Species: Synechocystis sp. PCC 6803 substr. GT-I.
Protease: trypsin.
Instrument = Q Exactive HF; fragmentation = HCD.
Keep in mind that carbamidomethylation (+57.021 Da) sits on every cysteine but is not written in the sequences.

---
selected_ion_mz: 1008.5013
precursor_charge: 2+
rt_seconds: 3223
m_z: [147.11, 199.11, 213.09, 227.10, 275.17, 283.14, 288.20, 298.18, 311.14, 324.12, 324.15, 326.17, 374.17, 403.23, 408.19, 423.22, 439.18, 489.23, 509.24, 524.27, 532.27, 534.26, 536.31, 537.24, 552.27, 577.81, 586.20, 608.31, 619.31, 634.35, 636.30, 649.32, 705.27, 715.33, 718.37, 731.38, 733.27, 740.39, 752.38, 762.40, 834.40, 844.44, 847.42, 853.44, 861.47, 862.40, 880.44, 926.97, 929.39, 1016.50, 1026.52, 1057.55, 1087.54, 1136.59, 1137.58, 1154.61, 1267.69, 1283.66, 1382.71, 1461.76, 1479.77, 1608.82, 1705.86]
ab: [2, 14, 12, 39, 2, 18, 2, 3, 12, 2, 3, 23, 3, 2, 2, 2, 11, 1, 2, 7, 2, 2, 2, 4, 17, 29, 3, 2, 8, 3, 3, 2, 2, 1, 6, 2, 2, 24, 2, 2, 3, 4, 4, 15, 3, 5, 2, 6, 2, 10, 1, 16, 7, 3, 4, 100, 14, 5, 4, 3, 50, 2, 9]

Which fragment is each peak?
147.11	y1
275.17	y2
403.23	y3
532.27	y4
619.31	y5
718.37	y6
847.42	y7
1057.55	y9
1154.61	y10
577.81	y10++
1267.69	y11
634.35	y11++
1382.71	y12
1479.77	y13
740.39	y13++
1608.82	y14
1705.86	y15
853.44	y15++
926.97	y16++
311.14	b2
408.19	b3
537.24	b4
862.40	b7
1136.59	y10-H2O
1137.58	y10-NH3
1461.76	y13-H2O
731.38	y13-H2O++
844.44	y15-H2O++
283.14	a2
509.24	a4
834.40	a7
199.11	int PE-CO
213.09	int PD
227.10	int PE
324.15	int PEP
326.17	int PDL
374.17	int FPE
423.22	int PDLP
439.18	int PEPD
536.31	int PPLEV
552.27	int PEPDL
649.32	int PEPDLP

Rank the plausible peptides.
YFPEPDLPPLEVSEQQK
How sure: confident, 99%

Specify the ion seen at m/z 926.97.
The ion y16++ gives the peak at m/z 926.97; it corresponds to the last 16 residues (FPEPDLPPLEVSEQQK), charge 2+.

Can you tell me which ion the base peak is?
The m/z 1154.61 peak is y10, meaning the last 10 residues (PPLEVSEQQK), charge 1+.

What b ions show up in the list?
b2, b3, b4 and b7.

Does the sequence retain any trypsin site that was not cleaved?
The peptide contains none.